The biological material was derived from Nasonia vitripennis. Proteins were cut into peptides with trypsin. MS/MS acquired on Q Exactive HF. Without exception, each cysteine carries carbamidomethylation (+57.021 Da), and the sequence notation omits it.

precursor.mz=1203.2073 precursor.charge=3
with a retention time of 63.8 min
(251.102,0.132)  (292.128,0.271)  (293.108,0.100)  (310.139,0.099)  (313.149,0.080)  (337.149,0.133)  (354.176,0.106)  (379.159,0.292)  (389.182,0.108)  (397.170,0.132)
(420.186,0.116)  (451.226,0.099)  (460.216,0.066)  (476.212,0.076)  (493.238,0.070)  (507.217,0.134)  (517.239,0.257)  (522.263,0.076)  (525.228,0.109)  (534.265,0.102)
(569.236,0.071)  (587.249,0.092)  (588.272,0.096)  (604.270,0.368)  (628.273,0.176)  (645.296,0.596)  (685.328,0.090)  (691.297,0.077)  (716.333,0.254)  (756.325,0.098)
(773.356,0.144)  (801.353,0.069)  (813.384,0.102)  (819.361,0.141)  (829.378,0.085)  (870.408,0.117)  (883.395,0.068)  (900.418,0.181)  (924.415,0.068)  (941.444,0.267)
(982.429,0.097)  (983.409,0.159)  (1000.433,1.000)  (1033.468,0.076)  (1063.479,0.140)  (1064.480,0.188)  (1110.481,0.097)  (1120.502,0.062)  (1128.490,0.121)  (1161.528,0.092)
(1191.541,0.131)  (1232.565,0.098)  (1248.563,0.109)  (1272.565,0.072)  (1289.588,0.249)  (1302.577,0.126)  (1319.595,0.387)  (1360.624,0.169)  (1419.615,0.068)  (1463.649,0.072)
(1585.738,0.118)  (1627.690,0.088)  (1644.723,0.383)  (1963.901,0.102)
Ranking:
1. SYQPQPQAYQQPQYQQPQYQQPQSYQSQY (confident)
Precursor error: -2.1 ppm; Matched intensity: 71%; Bond coverage: 16 of 28; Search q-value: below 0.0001; Order not fixed by the main ion series: S1-Y2, P6-Q7, P12-Q16, P17-Q18, Y19-Q20, P22-Y25, Q28-Y29
Peak labels:
(251.102,0.132) [b2]  (292.128,0.271) [y2-H2O]  (293.108,0.100) [y2-NH3]  (310.139,0.099) [y2]  (313.149,0.080) [int PQS]  (337.149,0.133) [none]  (354.176,0.106) [int QPQ]  (379.159,0.292) [b3]  (389.182,0.108) [int YQP]  (397.170,0.132) [y3]
(420.186,0.116) [int YQQ]  (451.226,0.099) [int QPQP]  (460.216,0.066) [int PQAY]  (476.212,0.076) [b4]  (493.238,0.070) [none]  (507.217,0.134) [y4-H2O]  (517.239,0.257) [int YQPQ]  (522.263,0.076) [int PQPQA]  (525.228,0.109) [y4]  (534.265,0.102) [none]
(569.236,0.071) [none]  (587.249,0.092) [b5-NH3]  (588.272,0.096) [int PQAYQ]  (604.270,0.368) [b5]  (628.273,0.176) [none]  (645.296,0.596) [int PQYQQ]  (685.328,0.090) [int PQPQAY]  (691.297,0.077) [int PQSYQS]  (716.333,0.254) [int PQAYQQ]  (756.325,0.098) [none]
(773.356,0.144) [none]  (801.353,0.069) [none]  (813.384,0.102) [none]  (819.361,0.141) [none]  (829.378,0.085) [b7]  (870.408,0.117) [none]  (883.395,0.068) [b8-NH3]  (900.418,0.181) [b8]  (924.415,0.068) [none]  (941.444,0.267) [none]
(982.429,0.097) [y8-H2O]  (983.409,0.159) [y8-NH3]  (1000.433,1.000) [y8]  (1033.468,0.076) [none]  (1063.479,0.140) [b9]  (1064.480,0.188) [none]  (1110.481,0.097) [y9-H2O]  (1120.502,0.062) [none]  (1128.490,0.121) [y9]  (1161.528,0.092) [none]
(1191.541,0.131) [b10]  (1232.565,0.098) [none]  (1248.563,0.109) [none]  (1272.565,0.072) [none]  (1289.588,0.249) [none]  (1302.577,0.126) [b11-NH3]  (1319.595,0.387) [b11]  (1360.624,0.169) [none]  (1419.615,0.068) [y11]  (1463.649,0.072) [none]
(1585.738,0.118) [none]  (1627.690,0.088) [y13-NH3]  (1644.723,0.383) [y13]  (1963.901,0.102) [b16]